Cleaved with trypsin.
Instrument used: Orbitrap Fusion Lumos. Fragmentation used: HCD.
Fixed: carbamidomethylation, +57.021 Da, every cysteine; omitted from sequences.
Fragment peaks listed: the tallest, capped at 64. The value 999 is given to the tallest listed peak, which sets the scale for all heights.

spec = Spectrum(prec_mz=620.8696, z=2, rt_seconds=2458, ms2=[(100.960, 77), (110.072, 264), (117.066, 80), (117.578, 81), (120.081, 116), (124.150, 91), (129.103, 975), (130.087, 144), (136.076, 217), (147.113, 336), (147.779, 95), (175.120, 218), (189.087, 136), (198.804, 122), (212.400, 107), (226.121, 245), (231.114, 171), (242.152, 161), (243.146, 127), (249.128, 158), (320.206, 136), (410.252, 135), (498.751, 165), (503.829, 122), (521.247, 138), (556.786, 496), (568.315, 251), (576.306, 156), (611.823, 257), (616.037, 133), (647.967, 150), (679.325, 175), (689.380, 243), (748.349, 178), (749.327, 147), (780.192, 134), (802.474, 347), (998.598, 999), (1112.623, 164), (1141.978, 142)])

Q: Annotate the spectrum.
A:
147.113 y1+ +K
576.306 y5+
689.380 y6+ +L
802.474 y7+ +L
998.598 y9+ +PV
1112.623 y10+ +N
243.146 b2+ +KN
129.103 y1-H2O+
130.087 y1-NH3+
226.121 b2-NH3+

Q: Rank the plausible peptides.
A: KNPVLLQSVDK (firm)